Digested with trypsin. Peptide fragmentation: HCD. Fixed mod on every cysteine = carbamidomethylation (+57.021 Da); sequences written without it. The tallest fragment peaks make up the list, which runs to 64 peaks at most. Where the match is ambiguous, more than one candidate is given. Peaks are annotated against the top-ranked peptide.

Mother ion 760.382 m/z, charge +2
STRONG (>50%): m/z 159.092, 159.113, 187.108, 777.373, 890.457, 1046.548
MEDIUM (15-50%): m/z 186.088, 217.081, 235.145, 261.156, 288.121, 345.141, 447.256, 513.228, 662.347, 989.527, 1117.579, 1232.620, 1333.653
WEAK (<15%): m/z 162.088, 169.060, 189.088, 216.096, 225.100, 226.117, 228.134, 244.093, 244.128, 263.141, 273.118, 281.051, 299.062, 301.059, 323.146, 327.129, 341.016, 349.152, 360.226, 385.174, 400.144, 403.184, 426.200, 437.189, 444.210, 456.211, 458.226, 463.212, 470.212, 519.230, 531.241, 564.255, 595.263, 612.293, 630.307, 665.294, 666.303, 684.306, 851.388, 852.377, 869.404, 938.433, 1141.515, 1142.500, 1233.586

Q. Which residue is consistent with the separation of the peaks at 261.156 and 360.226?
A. Subtraction gives 99.070, which matches the residue mass of valine (V) (99.068).

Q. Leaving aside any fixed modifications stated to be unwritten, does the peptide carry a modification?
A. The answer is no.

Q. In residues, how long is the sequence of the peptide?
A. Number of residues: 15.

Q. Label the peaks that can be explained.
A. 261.16 = y2, 360.23 = y3, 447.26 = y4, 662.35 = y6, 777.37 = y7, 890.46 = y8, 989.53 = y9, 1046.55 = y10, 1117.58 = y11, 1232.62 = y12, 1333.65 = y13, 187.11 = b2, 403.18 = b4, 531.24 = b6, 630.31 = b7, 244.13 = y2-NH3, 385.17 = b4-H2O, 456.21 = b5-H2O, 513.23 = b6-H2O, 612.29 = b7-H2O, 159.11 = a2, 189.09 = internal TD-CO, 216.10 = internal SQ, 217.08 = internal TD, 228.13 = internal AGV, 244.09 = internal DAG, 288.12 = internal TDA, 345.14 = internal TDAG, 444.21 = internal IDSQ

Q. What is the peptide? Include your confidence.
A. SVTDAGVIDSQSVNK [0.99]

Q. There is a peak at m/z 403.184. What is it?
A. Peak at m/z 403.184, assigned b4: the first 4 residues (SVTD), charge 1+.

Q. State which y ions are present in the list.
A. y2, y3, y4, y6, y7, y8, y9, y10, y11, y12 and y13.